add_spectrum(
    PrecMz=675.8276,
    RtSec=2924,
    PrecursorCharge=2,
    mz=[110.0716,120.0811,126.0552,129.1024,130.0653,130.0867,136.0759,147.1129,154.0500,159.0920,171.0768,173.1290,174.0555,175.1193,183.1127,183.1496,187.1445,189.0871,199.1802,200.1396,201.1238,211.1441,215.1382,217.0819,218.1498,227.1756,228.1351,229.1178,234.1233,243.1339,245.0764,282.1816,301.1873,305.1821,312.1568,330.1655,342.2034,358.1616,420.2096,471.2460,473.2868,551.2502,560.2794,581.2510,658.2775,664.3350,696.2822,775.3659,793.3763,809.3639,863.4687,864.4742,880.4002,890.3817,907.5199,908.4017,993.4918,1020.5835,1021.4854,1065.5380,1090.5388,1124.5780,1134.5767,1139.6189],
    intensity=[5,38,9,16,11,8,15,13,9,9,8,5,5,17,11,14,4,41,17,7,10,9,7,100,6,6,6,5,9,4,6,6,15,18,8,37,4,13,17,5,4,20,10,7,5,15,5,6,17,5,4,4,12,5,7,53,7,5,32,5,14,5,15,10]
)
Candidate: SELLN(deam)ELMDSAK
Confidence: near certain, 99%
Theoretical neutral mass: 1349.6384 Da
Error: +1.6 ppm
Cleavages seen: 10 of 11
Species: Homo sapiens
Measured neutral mass: 1349.641 Da
Order not fixed by the main ion series: S1-E2
Interpreted peaks: 147.1129 (y1) | 218.1498 (y2) | 305.1821 (y3) | 420.2096 (y4) | 551.2502 (y5) | 664.3350 (y6) | 793.3763 (y7) | 908.4017 (y8) | 1021.4854 (y9) | 1134.5767 (y10) | 217.0819 (b2) | 330.1655 (b3) | 129.1024 (y1-H2O) | 130.0867 (y1-NH3) | 200.1396 (y2-H2O) | 201.1238 (y2-NH3) | 775.3659 (y7-H2O) | 312.1568 (b3-H2O) | 189.0871 (a2) | 199.1802 (int. LL-CO) | 215.1382 (int. EL-CO) | 227.1756 (int. LL) | 229.1178 (int. LN(deam)) | 243.1339 (int. EL) | 245.0764 (int. N(deam)E) | 342.2034 (int. LLN(deam)) | 358.1616 (int. LN(deam)E) | 471.2460 (int. ELLN(deam))

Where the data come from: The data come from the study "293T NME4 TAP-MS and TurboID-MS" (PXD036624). In terms of species, the sample is from Homo sapiens. Sample conditions: strain: HEK293T; material: cells; treatment: bait: NME4. The proteins were cleaved with trypsin. Which instrument and fragmentation? Q Exactive HF and HCD.